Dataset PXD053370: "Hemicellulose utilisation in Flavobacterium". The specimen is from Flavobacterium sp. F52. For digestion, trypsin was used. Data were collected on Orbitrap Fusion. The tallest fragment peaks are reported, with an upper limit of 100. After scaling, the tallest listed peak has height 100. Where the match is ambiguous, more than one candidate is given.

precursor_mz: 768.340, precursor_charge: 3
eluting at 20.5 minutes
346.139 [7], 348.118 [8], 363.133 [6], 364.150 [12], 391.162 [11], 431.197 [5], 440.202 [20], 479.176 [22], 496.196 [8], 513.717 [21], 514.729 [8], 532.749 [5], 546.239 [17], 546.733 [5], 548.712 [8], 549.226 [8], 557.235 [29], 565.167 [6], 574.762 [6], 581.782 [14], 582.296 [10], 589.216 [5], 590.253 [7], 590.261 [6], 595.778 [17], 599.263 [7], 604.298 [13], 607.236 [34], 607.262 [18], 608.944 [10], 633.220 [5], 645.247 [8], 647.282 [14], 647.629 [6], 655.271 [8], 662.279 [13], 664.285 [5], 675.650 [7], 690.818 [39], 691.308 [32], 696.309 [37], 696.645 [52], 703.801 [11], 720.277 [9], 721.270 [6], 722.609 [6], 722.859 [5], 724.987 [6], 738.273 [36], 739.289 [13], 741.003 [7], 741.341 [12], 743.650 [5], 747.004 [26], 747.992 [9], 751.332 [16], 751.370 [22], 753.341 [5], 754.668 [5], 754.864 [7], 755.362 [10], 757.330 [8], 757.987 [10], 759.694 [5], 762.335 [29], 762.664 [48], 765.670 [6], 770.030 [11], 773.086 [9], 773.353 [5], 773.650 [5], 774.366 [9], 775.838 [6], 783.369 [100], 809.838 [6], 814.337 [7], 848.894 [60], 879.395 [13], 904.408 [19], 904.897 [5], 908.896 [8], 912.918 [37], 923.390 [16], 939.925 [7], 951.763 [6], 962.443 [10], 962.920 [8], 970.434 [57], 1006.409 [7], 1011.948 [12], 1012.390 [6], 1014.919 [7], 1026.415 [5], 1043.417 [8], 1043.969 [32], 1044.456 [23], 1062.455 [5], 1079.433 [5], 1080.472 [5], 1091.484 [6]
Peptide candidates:
#1 DTFDQMGKPAVSM(+15.99)QM(+15.99)NSQGAK 99%
Chemical formula: C93H151N27O35S3; Bonds covered: 15 of 20; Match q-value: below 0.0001; Protein match: Multifunctional fusion protein (secD, A0ABY0LKE6); Protein positions: 392-412; Precursor neutral mass: 2301.998 Da; Residues the ladder does not order: D1-T2, P9-A10, N16-Q18, A20-K21
Fragment assignments:
604.298 → y6
751.332 → y7 +M(+15.99)
879.395 → y8 +Q
440.202 → y8++
1026.415 → y9 +M(+15.99)
513.717 → y9++
557.235 → y10++ +S
690.818 → y13++ +PAV
754.864 → y14++ +K
783.369 → y15++ +G
848.894 → y16++ +M
912.918 → y17++ +Q
970.434 → y18++ +D
1043.969 → y19++ +F
696.309 → y19+++
364.150 → b3 +DTF
479.176 → b4 +D
607.236 → b5 +Q
738.273 → b6 +M
923.390 → b8 +GK
1091.484 → b10 +PA
546.239 → b10++
595.778 → b11++ +V
1014.919 → b18++
1043.417 → b19++ +G
431.197 → y8-H2O++
722.859 → y14-CH4SO++
751.370 → y15-CH4SO++
774.366 → y15-H2O++
904.408 → y17-NH3++
346.139 → b3-H2O
589.216 → b5-H2O
720.277 → b6-H2O
703.801 → b13-H2O++
1006.409 → b18-NH3++
747.004 → precursor-CH4SO+++
762.335 → precursor-H2O+++
762.664 → precursor-NH3+++
363.133 → internal-SM(+15.99)Q
391.162 → internal-FDQ
696.645 → y19+++ iso1
755.362 → y14++ iso1